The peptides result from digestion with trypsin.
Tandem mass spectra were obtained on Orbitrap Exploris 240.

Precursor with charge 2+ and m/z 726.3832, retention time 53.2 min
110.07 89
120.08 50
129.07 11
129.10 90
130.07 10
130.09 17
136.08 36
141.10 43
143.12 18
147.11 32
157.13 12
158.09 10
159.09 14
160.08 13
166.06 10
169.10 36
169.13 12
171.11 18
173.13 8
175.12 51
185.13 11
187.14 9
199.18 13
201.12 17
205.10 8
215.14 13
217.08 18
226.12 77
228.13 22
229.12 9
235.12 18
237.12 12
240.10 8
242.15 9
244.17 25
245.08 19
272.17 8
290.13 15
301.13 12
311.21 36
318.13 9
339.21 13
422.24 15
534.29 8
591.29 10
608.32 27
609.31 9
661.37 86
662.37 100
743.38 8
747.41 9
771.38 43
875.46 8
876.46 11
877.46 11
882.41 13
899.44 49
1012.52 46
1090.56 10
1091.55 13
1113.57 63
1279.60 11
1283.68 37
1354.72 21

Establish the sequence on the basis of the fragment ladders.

A precursor at m/z 726.3832 with charge 2+ means a neutral mass of 1450.752 Da.

From the C-terminus, the y series, with water plus one proton (19.018) as its origin:
y1 175.12: +156.10 = R
y(n) 608.32: +433.20 = a gap, not read here
y(n) 771.38: +163.06 = Y
y(n) 899.44: +128.06 = Q
y(n) 1012.52: +113.08 = L/I
y(n) 1113.57: +101.05 = T
y(n) 1283.68: +170.11 = possibly A + V, or G + L/I
y(n) 1354.72: +71.04 = A
Between the last y ion and the whole peptide (MH+): 97.04 = P

Beginning at a proton (1.007), read the b ions from the N-terminus:
b2 169.10: +168.09 = possibly A + P
b3 226.12: +57.02 = G
b4 339.21: +113.09 = L/I

These steps get as far as PAGLTLQY[433.20]R, leaving the gaps open. Read L as L or I.

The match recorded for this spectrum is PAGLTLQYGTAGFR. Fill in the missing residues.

433.20 Da is GTAGF, whose residues add up to 433.196.
The whole peptide comes to 1450.757 Da, against 1450.752 measured.

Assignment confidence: 99%
Annotation: 120.08 is imm(F), 129.07 is internal-AG, 136.08 is imm(Y), 141.10 is a2, 143.12 is internal-GL-CO, 158.09 is y1-NH3, 169.10 is b2, 171.11 is internal-GL, 175.12 is y1, 187.14 is internal-LT-CO, 215.14 is internal-LT, 226.12 is b3, 242.15 is internal-LQ, 311.21 is a4, 339.21 is b4, 422.24 is b5-H2O, 591.29 is y6-NH3, 608.32 is y6, 771.38 is y7, 882.41 is y8-NH3, 899.44 is y8, 1012.52 is y9, 1113.57 is y10, 1283.68 is y12, 1354.72 is y13